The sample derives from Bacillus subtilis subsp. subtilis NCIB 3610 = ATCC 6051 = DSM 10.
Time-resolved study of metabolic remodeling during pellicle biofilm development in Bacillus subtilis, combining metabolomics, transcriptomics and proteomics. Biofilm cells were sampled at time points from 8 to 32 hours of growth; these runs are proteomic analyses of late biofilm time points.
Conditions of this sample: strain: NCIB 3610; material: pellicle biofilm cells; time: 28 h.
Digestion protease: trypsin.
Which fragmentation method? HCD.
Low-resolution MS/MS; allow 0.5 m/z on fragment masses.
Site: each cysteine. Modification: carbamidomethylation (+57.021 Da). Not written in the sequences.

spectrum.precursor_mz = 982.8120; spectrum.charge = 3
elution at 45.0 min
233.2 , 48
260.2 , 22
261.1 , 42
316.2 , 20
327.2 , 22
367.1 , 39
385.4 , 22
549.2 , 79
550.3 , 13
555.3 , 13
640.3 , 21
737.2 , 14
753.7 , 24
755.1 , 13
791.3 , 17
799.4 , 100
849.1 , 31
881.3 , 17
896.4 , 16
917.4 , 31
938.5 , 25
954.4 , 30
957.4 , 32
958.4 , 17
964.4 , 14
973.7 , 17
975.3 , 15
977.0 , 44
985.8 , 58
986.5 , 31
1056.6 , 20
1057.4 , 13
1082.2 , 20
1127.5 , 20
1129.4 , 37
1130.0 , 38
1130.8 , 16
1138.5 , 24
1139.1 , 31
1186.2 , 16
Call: FLAEDITADHHVPAFDRSPYDGFAVR (90%)
Chemical formula: C134H192N36O40 | Monoisotopic mass: 2945.4097 Da | Mass error: +1.5 ppm | Intensity explained: 53% | Backbone bonds with an ion: 8 of 25 | Protein match: Molybdopterin molybdenumtransferase (moeA, O31703) | Position in protein: 38-63 | Species: Bacillus subtilis | Observed mass: 2945.414 Da | Order taken from the database: F1-L2, A3-D5, T7-D9, P13-D21, G22-R26
Peak labels: y14++ = 799.4; y5 = 549.2; y17++ = 985.8; a2 = 233.2; parent-H2O+++ = 977.0; b2 = 261.1; y20++ = 1130.0; y15++ = 849.1; y16++ = 917.4; y20+++ = 753.7; y3-H2O = 327.2; b16-H2O++ = 881.3; y21+++ = 791.3; y24+++ = 896.4; y21++ = 1186.2; y5 M+1 = 550.3